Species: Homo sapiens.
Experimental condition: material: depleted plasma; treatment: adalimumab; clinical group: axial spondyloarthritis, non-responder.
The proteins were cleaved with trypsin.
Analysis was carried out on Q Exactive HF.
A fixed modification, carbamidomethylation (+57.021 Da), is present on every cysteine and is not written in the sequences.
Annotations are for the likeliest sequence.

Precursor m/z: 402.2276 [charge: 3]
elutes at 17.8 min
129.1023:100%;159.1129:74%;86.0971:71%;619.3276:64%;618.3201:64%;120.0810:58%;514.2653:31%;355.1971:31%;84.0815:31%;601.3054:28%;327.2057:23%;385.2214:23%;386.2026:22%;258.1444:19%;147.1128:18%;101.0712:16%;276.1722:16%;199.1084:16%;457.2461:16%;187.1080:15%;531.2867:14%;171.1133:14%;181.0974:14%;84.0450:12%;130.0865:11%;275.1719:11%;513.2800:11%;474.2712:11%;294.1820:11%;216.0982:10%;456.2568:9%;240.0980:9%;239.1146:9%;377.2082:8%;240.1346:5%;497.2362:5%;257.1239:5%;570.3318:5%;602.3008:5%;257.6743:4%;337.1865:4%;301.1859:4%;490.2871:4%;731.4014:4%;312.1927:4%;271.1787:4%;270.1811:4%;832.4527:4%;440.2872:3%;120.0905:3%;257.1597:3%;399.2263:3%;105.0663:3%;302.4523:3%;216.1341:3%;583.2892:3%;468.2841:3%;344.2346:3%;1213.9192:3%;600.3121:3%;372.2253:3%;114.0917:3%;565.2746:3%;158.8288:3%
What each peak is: y1 (147.11), y2 (275.17), y4 (531.29), y5 (618.32), y6 (731.40), y7 (832.45), b2 (276.17), b4 (474.27), b5 2+ (294.18), y1-H2O (129.10), y1-NH3 (130.09), y2-H2O (257.16), y2-NH3 (258.14), y3-H2O (385.22), y3-NH3 (386.20), y4-H2O (513.28), y4-NH3 (514.27), y5-H2O (600.31), b4-H2O (456.26), b4-NH3 (457.25), b5-NH3 (570.33), internal PT-CO (171.11), internal PT-H2O (181.10), internal PT (199.11), internal SQ (216.10), internal QQ (257.12), internal PTL (312.19), internal PTLS (399.23), internal KPTL (440.29), immonium Q-NH3 (84.05), immonium K-NH3 (84.08), immonium L/I (86.10), immonium Q (101.07), immonium F (120.08)
Sequence: FKPTLSQQQK, very strong
Mods: none | Error: -0.2 ppm | Matched intensity: 66% | Bond coverage: 7 of 9 | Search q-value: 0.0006 | Precursor neutral mass: 1203.661 Da | Residues whose order the peaks leave open: F1-K2